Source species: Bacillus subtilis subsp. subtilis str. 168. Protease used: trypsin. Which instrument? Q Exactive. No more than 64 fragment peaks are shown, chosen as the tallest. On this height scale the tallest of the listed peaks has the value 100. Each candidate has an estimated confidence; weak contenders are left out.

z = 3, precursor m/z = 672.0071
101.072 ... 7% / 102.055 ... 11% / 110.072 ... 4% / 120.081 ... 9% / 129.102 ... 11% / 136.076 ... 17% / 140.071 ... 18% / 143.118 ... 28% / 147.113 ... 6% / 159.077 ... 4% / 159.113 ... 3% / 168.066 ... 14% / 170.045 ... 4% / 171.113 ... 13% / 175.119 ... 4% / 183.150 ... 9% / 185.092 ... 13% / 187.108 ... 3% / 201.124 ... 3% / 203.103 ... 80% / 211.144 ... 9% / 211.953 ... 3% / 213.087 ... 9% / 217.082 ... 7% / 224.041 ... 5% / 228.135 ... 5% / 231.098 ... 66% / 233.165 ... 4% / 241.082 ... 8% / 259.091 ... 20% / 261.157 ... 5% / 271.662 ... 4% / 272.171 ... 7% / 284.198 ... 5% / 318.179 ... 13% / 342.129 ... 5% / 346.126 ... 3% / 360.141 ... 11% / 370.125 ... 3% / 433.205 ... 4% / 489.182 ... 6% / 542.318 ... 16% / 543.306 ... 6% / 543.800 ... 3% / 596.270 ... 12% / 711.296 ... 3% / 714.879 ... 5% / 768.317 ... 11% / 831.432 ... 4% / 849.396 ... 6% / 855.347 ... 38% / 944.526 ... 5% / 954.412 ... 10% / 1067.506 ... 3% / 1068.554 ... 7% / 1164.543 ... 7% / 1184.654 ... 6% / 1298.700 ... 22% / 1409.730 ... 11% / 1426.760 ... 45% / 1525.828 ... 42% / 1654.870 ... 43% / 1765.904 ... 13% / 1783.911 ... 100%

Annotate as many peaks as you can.
175.119 -> y1 | 272.171 -> y2 | 542.318 -> y4 | 271.662 -> y4^2 | 1184.654 -> y10 | 1298.700 -> y11 | 1426.760 -> y12 | 1525.828 -> y13 | 1654.870 -> y14 | 1783.911 -> y15 | 231.098 -> b2 | 360.141 -> b3 | 489.182 -> b4 | 1068.554 -> y9-NH3 | 1409.730 -> y12-NH3 | 1765.904 -> y15-H2O | 213.087 -> b2-H2O | 342.129 -> b3-H2O | 203.103 -> a2 | 228.135 -> internal-VQ | 241.082 -> internal-EE-H2O | 259.091 -> internal-EE | 101.072 -> immonium Q | 102.055 -> immonium E

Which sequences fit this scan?
TEEEVQNVMAILDRNPR
Estimated probability: 99%
Not ruled out: none close

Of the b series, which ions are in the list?
b2, b3 and b4.